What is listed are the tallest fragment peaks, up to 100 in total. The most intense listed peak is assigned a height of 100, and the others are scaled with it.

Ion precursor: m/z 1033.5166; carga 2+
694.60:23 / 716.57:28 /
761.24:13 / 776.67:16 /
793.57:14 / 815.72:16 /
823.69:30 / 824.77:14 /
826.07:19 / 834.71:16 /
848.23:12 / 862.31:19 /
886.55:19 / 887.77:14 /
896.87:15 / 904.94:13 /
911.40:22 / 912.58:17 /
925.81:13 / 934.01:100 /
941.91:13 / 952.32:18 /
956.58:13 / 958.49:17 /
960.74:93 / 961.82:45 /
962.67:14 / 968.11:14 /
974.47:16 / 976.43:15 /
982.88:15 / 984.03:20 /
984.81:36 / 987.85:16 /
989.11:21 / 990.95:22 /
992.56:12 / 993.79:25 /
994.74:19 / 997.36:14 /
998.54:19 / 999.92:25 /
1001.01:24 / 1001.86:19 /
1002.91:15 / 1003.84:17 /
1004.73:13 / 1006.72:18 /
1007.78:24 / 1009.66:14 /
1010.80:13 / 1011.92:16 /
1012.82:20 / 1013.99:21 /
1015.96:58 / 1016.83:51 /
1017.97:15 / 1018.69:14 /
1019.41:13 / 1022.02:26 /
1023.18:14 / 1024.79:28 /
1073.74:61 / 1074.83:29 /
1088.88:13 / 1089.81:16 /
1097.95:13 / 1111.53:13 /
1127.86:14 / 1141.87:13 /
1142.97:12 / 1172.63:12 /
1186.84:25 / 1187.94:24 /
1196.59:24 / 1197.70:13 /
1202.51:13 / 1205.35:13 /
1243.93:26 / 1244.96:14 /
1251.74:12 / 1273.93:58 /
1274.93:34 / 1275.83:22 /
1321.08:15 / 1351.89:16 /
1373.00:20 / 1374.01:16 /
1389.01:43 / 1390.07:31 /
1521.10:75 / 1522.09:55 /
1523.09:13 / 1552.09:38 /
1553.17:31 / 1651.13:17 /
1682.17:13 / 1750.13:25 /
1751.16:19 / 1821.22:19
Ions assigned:
y6	694.60
y7 +E	823.69
y8 +H	960.74
y9 +I	1073.74
y10 +L	1186.84
y11 +S	1273.93
y12 +D	1389.01
y13 +Y	1552.09
b7	793.57
b9 +SL	993.79
b11 +IH	1243.93
b12 +E	1373.00
b14 +FM	1651.13
b15 +V	1750.13
b16 +A	1821.22
b10-NH3	1089.81
b7-NH3 or y13++	776.67
parent-H2O++	1024.79
y7 13C	824.77
y8 13C	961.82
b9 13C	994.74
y9 13C	1074.83
b11 13C	1244.96
y11 13C	1274.93
b12 13C	1374.01
y12 13C	1390.07
y13 13C	1553.17
b15 13C	1751.16
Peptide call: VTGQEYDSLIHEFMVAVK
Estimated probability: 0.99
Theoretical neutral mass: 2065.0190 Da; Mass error: -0.2 ppm; Explained intensity: 36%; Backbone bonds with an ion: 11 of 17; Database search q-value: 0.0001; From protein: Malic enzyme (SELMODRAFT_183698, D8SY12); Protein positions: 254-271; Protein's organism: Selaginella moellendorffii; Precursor neutral mass: 2065.019 Da

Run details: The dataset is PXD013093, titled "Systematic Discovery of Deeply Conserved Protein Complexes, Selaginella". Sample source (organism): Selaginella moellendorffii. Conditions of this sample: run type: fraction series; material: green tissue; extract: native protein extract, size exclusion chromatography; fraction: SEC fraction 20. Protease used: trypsin. The measurements were made on Orbitrap Fusion Lumos. MS2 resolution: low (0.5 m/z tolerance).